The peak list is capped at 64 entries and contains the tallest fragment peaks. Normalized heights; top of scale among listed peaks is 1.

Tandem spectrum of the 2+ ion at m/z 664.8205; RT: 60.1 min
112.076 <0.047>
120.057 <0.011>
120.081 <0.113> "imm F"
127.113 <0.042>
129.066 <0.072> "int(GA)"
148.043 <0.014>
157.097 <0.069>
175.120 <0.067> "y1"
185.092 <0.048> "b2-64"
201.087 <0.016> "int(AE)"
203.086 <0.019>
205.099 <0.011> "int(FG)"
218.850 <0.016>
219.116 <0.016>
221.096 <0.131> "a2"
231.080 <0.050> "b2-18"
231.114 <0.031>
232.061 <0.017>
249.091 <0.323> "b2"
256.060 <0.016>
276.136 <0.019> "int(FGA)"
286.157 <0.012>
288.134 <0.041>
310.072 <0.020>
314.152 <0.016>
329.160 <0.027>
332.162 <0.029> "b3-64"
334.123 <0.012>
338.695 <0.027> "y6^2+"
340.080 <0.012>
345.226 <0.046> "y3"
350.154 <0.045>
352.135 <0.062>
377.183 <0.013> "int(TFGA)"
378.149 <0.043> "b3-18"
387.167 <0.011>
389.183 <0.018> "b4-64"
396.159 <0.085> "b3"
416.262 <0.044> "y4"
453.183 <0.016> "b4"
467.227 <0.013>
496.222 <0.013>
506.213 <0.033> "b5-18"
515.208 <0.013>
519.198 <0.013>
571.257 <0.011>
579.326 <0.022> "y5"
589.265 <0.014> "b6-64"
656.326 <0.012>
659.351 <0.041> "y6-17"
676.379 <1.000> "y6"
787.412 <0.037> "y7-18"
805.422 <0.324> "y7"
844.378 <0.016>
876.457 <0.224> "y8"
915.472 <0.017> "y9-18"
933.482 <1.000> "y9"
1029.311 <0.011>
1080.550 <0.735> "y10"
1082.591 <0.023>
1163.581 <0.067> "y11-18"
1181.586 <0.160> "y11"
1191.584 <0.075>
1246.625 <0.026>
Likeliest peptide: M(+15.99)TFGAEPYAGLR
Estimated probability: 0.99
Other possibilities: none
Mods: oxidation on M1; Precursor mass error: +2.5 ppm; Cleavages seen: 10 of 11; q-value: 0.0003; Observed mass: 1327.626 Da; Stretches of unproven order: G10-L11

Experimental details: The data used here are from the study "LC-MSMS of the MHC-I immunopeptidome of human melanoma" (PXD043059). Taxonomy: Homo sapiens. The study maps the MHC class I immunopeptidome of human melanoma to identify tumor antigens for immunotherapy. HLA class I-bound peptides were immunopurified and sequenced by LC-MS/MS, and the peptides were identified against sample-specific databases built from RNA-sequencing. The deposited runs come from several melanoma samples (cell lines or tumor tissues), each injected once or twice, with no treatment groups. The sample: extract: MHC class I immunoprecipitated peptides. Prep note: protease digestion skipped. Measured on orbitrap.